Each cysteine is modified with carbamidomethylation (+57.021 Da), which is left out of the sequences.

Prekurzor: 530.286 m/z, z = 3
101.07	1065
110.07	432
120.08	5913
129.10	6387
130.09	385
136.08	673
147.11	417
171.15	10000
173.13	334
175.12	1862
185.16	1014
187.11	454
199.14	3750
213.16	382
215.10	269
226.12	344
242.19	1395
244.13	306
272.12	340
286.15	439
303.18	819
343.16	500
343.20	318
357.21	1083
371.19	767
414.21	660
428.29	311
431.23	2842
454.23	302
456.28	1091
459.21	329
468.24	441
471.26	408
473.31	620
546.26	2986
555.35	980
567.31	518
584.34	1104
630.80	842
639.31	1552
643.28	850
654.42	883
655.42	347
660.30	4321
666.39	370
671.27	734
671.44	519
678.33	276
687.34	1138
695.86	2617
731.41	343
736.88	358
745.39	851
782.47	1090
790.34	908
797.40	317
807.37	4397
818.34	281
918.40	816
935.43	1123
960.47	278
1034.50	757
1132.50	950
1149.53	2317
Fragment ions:
  175.12 y(1)
  303.18 y(2)
  431.23 y(3)
  546.26 y(4)
  660.30 y(5)
  807.37 y(6)
  935.43 y(7)
  1034.50 y(8)
  1149.53 y(9)
  639.31 y(10)^2
  695.86 y(11)^2
  745.39 y(12)^2
  199.14 b(2)
  555.35 b(5)
  654.42 b(6)
  782.47 b(7)
  286.15 y(2)-NH3
  414.21 y(3)-NH3
  643.28 y(5)-NH3
  790.34 y(6)-NH3
  918.40 y(7)-NH3
  459.21 y(7)-H2O^2
  1132.50 y(9)-NH3
  630.80 y(10)-NH3^2
  687.34 y(11)-NH3^2
  736.88 y(12)-NH3^2
  171.15 a(2)
  185.16 int(VL-CO)
  187.11 int(DV-CO)
  213.16 int(VL)
  215.10 int(DV)
  242.19 int(LK)
  244.13 int(KD)
  343.16 int(DVQ)
  343.20 int(KDV)
  357.21 int(LKD)
  456.28 int(VLKD)
  471.26 int(KDVQ)
  101.07 immonium Q
  120.08 immonium F
Ranking:
  VVLKDVQFNDQQR (0.99)
PTMs: none
Share of listed intensity explained: 79%
Bond coverage: 12 of 12
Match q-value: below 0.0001
Observed mass: 1587.836 Da
Order taken from the database: none

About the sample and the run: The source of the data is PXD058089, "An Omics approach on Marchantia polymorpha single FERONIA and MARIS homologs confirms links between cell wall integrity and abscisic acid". Organism: Marchantia polymorpha. Conditions of this sample: run type: fraction series; material: thallus with rhizoids; pooled conditions: Tak-1, Tak-2, Mpfer-1, Mpmri-1; extract: strong cation exchange fractionation; fraction: SCX fraction 8. The digestion used trypsin. Instrument and fragmentation method: Q Exactive Plus, HCD.